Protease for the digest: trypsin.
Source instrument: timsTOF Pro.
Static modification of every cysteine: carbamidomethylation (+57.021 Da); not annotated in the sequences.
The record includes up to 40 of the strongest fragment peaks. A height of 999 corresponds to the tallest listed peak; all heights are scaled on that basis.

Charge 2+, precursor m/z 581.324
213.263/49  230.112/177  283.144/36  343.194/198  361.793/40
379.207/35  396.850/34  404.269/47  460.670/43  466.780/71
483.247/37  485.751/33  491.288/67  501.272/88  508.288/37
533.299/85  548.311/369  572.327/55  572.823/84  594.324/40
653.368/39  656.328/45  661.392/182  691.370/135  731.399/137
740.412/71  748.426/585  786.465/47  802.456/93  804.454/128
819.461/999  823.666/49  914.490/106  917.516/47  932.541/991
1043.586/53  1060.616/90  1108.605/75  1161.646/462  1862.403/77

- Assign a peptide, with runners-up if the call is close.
  TQIASIGSTRK
Chance of being right: 99%
Next best: none in contention

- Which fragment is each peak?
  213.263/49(unknown)  230.112/177(b2)  283.144/36(unknown)  343.194/198(b3)  361.793/40(unknown)
379.207/35(unknown)  396.850/34(unknown)  404.269/47(y3)  460.670/43(unknown)  466.780/71(y9++)
483.247/37(b5-H2O)  485.751/33(unknown)  491.288/67(y4)  501.272/88(b5)  508.288/37(b10++)
533.299/85(unknown)  548.311/369(y5)  572.327/55(prec-H2O++)  572.823/84(prec-NH3++)  594.324/40(unknown)
653.368/39(b7-H2O)  656.328/45(unknown)  661.392/182(y6)  691.370/135(unknown)  731.399/137(y7-NH3)
740.412/71(unknown)  748.426/585(y7)  786.465/47(unknown)  802.456/93(y8-NH3)  804.454/128(unknown)
819.461/999(y8)  823.666/49(unknown)  914.490/106(unknown)  917.516/47(unknown)  932.541/991(y9)
1043.586/53(y10-NH3)  1060.616/90(y10)  1108.605/75(unknown)  1161.646/462(prec)  1862.403/77(unknown)

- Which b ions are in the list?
  b2, b3, b5 and b10.

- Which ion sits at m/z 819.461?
  The peak at m/z 819.461 belongs to y8, i.e. the last 8 residues (ASIGSTRK), charge 1+.

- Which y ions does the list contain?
  y3, y4, y5, y6, y7, y8, y9 and y10.

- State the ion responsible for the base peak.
  The annotation at m/z 819.461 is y8, which stands for the last 8 residues (ASIGSTRK), charge 1+.